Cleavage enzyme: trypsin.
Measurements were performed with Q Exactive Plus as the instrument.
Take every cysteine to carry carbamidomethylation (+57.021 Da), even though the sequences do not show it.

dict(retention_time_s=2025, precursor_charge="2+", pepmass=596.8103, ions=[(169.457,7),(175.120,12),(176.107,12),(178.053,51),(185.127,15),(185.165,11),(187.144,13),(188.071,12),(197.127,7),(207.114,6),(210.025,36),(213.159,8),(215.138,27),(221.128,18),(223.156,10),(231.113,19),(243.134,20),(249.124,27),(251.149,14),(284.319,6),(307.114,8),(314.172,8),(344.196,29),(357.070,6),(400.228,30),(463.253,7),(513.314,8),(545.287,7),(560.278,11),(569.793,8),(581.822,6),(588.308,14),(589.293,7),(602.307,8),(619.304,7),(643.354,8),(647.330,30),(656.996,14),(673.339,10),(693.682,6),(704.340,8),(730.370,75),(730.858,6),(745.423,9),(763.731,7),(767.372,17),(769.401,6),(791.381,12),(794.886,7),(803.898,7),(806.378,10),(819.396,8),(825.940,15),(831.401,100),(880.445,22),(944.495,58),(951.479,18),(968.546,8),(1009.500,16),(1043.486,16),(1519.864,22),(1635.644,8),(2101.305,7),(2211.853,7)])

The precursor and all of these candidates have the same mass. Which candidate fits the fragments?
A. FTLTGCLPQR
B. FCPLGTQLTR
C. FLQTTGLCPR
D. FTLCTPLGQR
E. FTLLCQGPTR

Which one? A, FTLTGCLPQR.

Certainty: 99%
Fragment assignments: y7 (831.401); y6 (730.370); y8 (944.495); y3 (400.228); b3-H2O (344.196); b2 (249.124); b2-H2O (231.113); a2 (221.128); prec-NH3++ (588.308); y1 (175.120); y5 (673.339); y4 (513.314); b4 (463.253)